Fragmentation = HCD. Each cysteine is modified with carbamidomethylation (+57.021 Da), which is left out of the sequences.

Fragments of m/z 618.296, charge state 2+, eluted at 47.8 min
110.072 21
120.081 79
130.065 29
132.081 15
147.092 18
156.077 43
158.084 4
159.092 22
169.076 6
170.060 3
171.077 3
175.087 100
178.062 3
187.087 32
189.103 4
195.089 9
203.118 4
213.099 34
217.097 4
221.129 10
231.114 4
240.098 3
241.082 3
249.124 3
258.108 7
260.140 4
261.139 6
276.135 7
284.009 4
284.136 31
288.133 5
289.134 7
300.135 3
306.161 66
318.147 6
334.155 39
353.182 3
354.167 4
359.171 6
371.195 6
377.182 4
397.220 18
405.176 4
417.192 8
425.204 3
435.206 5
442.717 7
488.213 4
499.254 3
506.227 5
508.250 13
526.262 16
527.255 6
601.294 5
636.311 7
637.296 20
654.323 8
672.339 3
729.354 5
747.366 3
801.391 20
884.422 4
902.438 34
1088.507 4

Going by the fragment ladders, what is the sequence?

Precursor m/z 618.296 at 2+ works out to 1234.577 Da neutral mass.

The y series goes from the C-terminus, and its starting value is water plus a proton (19.018):
y1 156.077: +137.059 = H
y2 213.099: +57.022 = G
y3 284.136: +71.037 = A
y4 397.220: +113.084 = L/I
y5 526.262: +129.042 = E
y6 654.323: +128.061 = Q
y7 801.391: +147.068 = F
y8 902.438: +101.047 = T
The last y ion falls 333.15 short of MH+, which corresponds to maybe F + W; order not shown

The b ladder begins at 1.007 (a proton) and is read from the N-terminus:
b2 334.155: +333.148 = maybe F + W; order not shown
b3 435.206: +101.051 = T

These steps get as far as [333.148 Da]TFQELAGH, leaving the gaps open. Leu and Ile weigh the same, so both are written L.

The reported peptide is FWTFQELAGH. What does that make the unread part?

333.148 = FW (calculated 333.148)
The whole peptide comes to 1234.577 Da, against 1234.577 measured.

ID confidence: 0.99
Fragment annotation: 110.07 immonium H | 120.08 immonium F | 156.08 y1 | 159.09 immonium W | 195.09 y2-H2O | 213.10 y2 | 221.13 int. TF-CO | 231.11 int. TF-H2O | 240.10 int. QE-H2O | 249.12 int. TF | 258.11 int. QE | 260.14 int. WT-CO | 276.14 int. FQ | 284.14 y3 | 288.13 int. WT | 306.16 a2 | 334.16 b2 | 353.18 int. QEL-H2O | 359.17 int. TFQ-H2O | 371.20 int. QEL | 377.18 int. TFQ | 397.22 y4 | 405.18 int. FQE | 417.19 b3-H2O | 435.21 b3 | 442.72 y8-H2O²⁺ | 506.23 int. TFQE | 508.25 y5-H2O | 526.26 y5 | 636.31 y6-H2O | 637.30 y6-NH3 | 654.32 y6 | 801.39 y7 | 884.42 y8-H2O | 902.44 y8